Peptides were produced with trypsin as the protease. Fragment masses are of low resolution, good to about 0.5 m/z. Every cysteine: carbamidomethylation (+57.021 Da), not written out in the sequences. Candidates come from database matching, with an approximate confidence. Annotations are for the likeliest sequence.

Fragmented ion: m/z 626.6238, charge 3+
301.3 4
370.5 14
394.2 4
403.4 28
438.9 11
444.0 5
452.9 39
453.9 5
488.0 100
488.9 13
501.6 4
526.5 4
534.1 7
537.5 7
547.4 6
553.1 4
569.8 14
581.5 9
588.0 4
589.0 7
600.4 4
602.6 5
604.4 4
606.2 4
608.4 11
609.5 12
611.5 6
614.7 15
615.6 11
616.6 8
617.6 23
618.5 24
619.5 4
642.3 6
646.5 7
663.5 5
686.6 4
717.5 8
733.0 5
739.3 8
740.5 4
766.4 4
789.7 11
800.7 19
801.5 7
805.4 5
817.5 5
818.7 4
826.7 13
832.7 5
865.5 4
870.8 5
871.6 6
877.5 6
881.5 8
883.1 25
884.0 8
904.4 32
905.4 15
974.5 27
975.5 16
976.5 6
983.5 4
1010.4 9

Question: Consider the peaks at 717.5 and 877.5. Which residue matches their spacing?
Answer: Measured gap 160.0 versus residue mass 160.0: a match to cysteine (C) with carbamidomethylation.

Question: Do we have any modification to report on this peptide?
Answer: No modifications to list.

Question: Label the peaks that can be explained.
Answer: 547.4 -> y4 | 646.5 -> y5 +V | 717.5 -> y6 +A | 877.5 -> y7 +C | 974.5 -> y8 +P | 488.0 -> y8^2+ | 537.5 -> y9^2+ +V | 663.5 -> y11^2+ +HD | 789.7 -> y13^2+ +HD | 301.3 -> b2 +HY | 553.1 -> b4 +HD | 805.4 -> b6 +HD | 403.4 -> b6^2+ | 904.4 -> b7 +V | 452.9 -> b7^2+ | 581.5 -> b9^2+ +PC | 905.4 -> b7 isotope | 975.5 -> y8 isotope

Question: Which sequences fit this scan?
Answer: HYHDHDVPCAVCLVR
Confidence: 0.99

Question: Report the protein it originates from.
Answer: Uncharacterized protein (CGI_10013854, K1QZ53), residues 198 to 212; the same sequence is also encoded elsewhere (other genes: 4).

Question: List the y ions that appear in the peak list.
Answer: y4, y5, y6, y7, y8, y9, y11 and y13.